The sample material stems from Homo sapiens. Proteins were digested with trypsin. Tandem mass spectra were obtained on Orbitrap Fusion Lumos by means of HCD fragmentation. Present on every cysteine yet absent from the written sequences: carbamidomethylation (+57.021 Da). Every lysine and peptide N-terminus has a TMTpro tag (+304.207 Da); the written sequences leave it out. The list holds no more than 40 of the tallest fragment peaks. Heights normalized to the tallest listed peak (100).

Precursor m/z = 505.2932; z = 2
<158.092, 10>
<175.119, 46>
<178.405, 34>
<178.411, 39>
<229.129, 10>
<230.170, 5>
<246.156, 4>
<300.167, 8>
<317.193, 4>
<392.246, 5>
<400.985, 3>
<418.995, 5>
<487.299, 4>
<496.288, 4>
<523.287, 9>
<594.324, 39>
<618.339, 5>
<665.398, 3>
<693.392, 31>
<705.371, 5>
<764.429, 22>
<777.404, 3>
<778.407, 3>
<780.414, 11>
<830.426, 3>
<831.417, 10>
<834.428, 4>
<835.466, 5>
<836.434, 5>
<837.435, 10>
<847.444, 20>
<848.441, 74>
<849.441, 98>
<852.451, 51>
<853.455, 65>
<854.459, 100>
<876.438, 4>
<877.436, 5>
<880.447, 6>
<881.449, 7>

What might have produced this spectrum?
SMAVAAR (confidence 99%)

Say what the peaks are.
175.119,y1
594.324,b3
693.392,b4
764.429,b5
158.092,y1-17
229.129,y2-17
523.287,b2
300.167,y3-17
392.246,b1
618.339,y6
835.466,b6
246.156,y2
317.193,y3
496.288,parent-18^2
487.299,y5
665.398,a4

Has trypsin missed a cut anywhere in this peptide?
Missed sites: 0.

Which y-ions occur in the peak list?
y1, y2, y3, y5 and y6.

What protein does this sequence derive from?
VPS10 domain-containing receptor SorCS1 (SORCS1, Q8WY21), residues 98 to 104; it is shared, with other genes numbering 1.

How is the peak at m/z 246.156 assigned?
m/z 246.156 is labelled y2, which refers to the last 2 residues (AR), charge 1+.